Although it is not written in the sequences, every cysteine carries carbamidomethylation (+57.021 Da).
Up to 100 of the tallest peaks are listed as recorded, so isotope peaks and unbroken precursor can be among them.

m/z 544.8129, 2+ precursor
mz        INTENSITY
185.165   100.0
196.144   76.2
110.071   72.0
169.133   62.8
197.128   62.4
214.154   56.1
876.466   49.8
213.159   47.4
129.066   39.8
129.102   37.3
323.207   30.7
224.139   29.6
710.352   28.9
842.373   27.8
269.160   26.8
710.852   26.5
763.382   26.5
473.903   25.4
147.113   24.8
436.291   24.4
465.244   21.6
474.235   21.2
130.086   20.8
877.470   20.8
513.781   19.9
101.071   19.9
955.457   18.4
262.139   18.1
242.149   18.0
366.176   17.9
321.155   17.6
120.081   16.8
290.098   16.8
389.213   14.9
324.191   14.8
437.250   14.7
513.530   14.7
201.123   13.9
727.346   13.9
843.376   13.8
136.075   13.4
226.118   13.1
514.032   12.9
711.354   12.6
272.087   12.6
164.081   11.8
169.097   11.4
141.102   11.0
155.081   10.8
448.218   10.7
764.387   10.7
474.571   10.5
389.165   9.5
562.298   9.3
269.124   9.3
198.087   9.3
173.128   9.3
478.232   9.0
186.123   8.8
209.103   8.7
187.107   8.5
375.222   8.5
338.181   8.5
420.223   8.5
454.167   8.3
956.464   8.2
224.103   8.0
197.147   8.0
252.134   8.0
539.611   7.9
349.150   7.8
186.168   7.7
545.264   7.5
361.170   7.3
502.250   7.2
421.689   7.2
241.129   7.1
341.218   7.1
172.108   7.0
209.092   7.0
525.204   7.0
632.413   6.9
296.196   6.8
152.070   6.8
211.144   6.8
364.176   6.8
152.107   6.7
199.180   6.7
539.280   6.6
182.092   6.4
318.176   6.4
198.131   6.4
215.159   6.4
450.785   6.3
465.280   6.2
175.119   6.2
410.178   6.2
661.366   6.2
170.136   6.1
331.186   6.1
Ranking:
#1 VLLSSDVIDK | high, 99%
PTMs: none; Calculated monoisotopic mass: 1087.6125 Da; Share of listed intensity explained: 22%; Cleavages seen: 5 of 9; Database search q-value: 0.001
Ions assigned:
185.165: a(2)
876.466: y(8)
213.159: b(2)
129.102: y(1)-H2O
763.382: y(7)
147.113: y(1)
130.086: y(1)-NH3
877.470: y(8) iso1
262.139: y(2)
764.387: y(7) iso1
375.222: y(3)
186.168: a(2) iso1

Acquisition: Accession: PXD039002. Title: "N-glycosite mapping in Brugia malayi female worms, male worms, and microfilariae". Sample source (organism): Brugia malayi. Sample conditions: material: microfilariae; time: microfilariae; treatment: PNGase F deglycosylation in 18O water; extract: total tryptic peptides (no enrichment). The protease here was trypsin. MS instrument: Q Exactive | fragmentation: HCD.